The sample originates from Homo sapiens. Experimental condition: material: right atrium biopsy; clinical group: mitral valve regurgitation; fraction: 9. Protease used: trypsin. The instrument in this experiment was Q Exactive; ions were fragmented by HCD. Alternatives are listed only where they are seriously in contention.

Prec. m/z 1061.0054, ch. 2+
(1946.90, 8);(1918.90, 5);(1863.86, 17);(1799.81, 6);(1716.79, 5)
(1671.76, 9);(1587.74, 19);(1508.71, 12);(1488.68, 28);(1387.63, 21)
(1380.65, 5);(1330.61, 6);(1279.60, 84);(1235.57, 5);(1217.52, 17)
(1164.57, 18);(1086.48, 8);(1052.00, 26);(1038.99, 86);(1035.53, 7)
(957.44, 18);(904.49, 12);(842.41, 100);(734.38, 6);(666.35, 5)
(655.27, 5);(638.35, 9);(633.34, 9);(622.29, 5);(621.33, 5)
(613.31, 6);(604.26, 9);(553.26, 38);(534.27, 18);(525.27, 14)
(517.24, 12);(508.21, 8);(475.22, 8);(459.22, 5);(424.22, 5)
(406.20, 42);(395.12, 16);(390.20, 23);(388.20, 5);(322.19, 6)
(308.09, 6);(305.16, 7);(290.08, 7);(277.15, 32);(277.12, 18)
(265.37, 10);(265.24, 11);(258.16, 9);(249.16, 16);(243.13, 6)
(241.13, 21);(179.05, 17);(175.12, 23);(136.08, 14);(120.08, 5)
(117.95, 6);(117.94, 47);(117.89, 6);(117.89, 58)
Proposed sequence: TRFEVTGLMEDTQYQFR
Estimated probability: 0.99
Mods: none
Precursor error: -1.6 ppm
Explained intensity: 54%
Backbone bonds with an ion: 15 of 16
Organism: Homo sapiens
Observed mass: 2119.996 Da
Stretches of unproven order: T1-R2
Assigned peaks:
842.41,y6
1279.60,b11
1488.68,y12
1052.00,prec-H2O++
175.12,y1
1387.63,y11
241.13,b2-NH3
1587.74,y13
534.27,b4
277.12,FE internal
957.44,y7
1164.57,b10
1217.52,y9
1863.86,y15
136.08,immonium Y
517.24,b4-NH3
1508.71,b13
904.49,b8
633.34,b5
258.16,b2
1671.76,b14
1946.90,b16
508.21,DTQY internal
1086.48,y8
305.16,y2-NH3
1035.53,b9
1799.81,b15
322.19,y2
1330.61,y10
734.38,b6
613.31,y4
1380.65,b12
120.08,immonium F
1716.79,y14
388.20,b3-NH3
1918.90,a16